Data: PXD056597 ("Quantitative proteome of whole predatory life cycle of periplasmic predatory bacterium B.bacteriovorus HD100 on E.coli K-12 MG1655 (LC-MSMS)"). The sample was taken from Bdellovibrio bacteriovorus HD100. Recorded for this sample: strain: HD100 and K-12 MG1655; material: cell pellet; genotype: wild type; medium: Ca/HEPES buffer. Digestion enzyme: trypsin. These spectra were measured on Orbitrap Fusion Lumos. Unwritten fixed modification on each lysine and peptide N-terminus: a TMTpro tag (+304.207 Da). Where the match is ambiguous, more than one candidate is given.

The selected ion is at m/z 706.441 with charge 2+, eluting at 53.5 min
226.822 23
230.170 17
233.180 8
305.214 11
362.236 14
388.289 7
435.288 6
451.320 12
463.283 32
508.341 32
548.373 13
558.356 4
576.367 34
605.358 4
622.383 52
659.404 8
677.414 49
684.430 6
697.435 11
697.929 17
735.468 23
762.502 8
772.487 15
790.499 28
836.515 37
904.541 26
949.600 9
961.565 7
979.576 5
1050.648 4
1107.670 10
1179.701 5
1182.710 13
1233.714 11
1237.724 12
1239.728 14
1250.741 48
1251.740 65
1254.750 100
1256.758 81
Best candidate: GTITINGK
How sure: almost certain
Bond coverage: 7 of 7; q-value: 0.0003; From protein: Small ribosomal subunit protein uS9 (rpsI, Q6MQH4); Protein positions: 28-35; Protein's organism: Bdellovibrio bacteriovorus; Neutral mass: 1410.867 Da; Residues the ladder does not order: none
Marked peaks:
451.320,y1+
508.341,y2+
622.383,y3+
735.468,y4+
836.515,y5+
949.600,y6+
1050.648,y7+
362.236,b1+
463.283,b2+
576.367,b3+
677.414,b4+
790.499,b5+
904.541,b6+
961.565,b7+
605.358,y3-NH3+
558.356,b3-H2O+
659.404,b4-H2O+
772.487,b5-H2O+
435.288,a2+
548.373,a3+
762.502,a5+
697.435,parent-H2O++
697.929,parent-NH3++
305.214,tag ion